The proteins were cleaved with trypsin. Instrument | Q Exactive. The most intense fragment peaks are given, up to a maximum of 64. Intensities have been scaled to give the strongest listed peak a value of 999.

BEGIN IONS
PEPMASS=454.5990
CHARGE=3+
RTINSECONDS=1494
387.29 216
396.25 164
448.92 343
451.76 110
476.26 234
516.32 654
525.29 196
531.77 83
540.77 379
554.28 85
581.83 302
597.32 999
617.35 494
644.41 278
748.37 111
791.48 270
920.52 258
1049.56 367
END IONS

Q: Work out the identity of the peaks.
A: y6^2+ 396.25 | precursor-NH3^3+ 448.92 | y7-H2O^2+ 451.76 | y4 516.32 | y8^2+ 525.29 | b5-NH3 554.28 | y9^2+ 581.83 | y10^2+ 617.35 | y5 644.41 | y6 791.48 | y7 920.52 | y8 1049.56

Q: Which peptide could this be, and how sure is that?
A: KALEEFKELVR
ID confidence: secure, 99%

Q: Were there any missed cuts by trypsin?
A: 2; cleavage was missed after K1 and K7.

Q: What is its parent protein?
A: Patellin-1 (PATL1, Q56WK6), residues 95 to 105 (other genes whose proteins hold it: 4).